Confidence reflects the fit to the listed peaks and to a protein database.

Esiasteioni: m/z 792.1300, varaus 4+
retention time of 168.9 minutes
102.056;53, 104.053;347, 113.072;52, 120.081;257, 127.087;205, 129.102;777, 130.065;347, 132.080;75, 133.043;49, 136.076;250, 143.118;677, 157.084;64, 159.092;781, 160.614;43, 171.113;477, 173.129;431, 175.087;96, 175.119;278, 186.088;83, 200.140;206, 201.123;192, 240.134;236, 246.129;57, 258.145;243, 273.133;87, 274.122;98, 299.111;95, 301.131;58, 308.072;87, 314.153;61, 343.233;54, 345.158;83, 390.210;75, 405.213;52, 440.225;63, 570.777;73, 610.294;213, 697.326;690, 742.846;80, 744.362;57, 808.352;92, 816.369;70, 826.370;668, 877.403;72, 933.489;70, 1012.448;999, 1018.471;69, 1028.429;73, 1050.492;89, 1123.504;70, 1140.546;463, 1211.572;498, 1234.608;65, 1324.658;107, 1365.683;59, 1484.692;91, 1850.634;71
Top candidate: LGMDGYRGISLANWM[+15.9949]C[+57.0215]LAKWESGYNTR (85%)
Modified residues: oxidation on M15 and carbamidomethylation on C16 | Monoisotopic mass: 3164.4630 Da | Error: +8.8 ppm | Intensity explained: 77% | Backbone bonds with an ion: 14 of 26 | Source protein: Lysozyme C (LYZ, P61626) | Protein's organism: Homo sapiens | Precursor neutral mass: 3164.491 Da | Residues whose order the peaks leave open: L1-G2, M3-S10, L11-A12, N13-W14, G23-Y24, N25-T26
Fragment ions:
102.056;53 (imm(E)), 104.053;347 (imm(M)), 113.072;52 (?), 120.081;257 (?), 127.087;205 (?), 129.102;777 (?), 130.065;347 (?), 132.080;75 (?), 133.043;49 (imm(C(cam))), 136.076;250 (imm(Y)), 143.118;677 (a(2)+), 157.084;64 (?), 159.092;781 (imm(W)), 160.614;43 (?), 171.113;477 (b(2)+), 173.129;431 (int. IS-CO), 175.087;96 (?), 175.119;278 (y(1)+), 186.088;83 (int. AN), 200.140;206 (int. AK), 201.123;192 (int. IS), 240.134;236 (int. GIS-H2O), 246.129;57 (int. C[+57.0215]L-CO), 258.145;243 (int. GIS), 273.133;87 (int. NW-CO), 274.122;98 (int. C[+57.0215]L), 299.111;95 (?), 301.131;58 (int. NW), 308.072;87 (int. M[+15.9949]C[+57.0215]), 314.153;61 (?), 343.233;54 (?), 345.158;83 (int. C[+57.0215]LA), 390.210;75 (y(3)+), 405.213;52 (?), 440.225;63 (?), 570.777;73 (y(9)++), 610.294;213 (y(5)+), 697.326;690 (y(6)+), 742.846;80 (y(12)++), 744.362;57 (?), 808.352;92 (y(7)-H2O+), 816.369;70 (y(13)++), 826.370;668 (y(7)+), 877.403;72 (?), 933.489;70 (?), 1012.448;999 (y(8)+), 1018.471;69 (?), 1028.429;73 (?), 1050.492;89 (b(10)+), 1123.504;70 (y(9)-NH3+), 1140.546;463 (y(9)+), 1211.572;498 (y(10)+), 1234.608;65 (b(12)+), 1324.658;107 (y(11)+), 1365.683;59 (?), 1484.692;91 (y(12)+), 1850.634;71 (?)

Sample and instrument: The sample material stems from Homo sapiens. Conditions of this sample: material: peripheral blood mononuclear cells; treatment: inflammatory stimulation; extract: nuclear proteins; method: Q Exactive LC-MS/MS. The proteins had been digested by trypsin. Fragment ions were generated by HCD.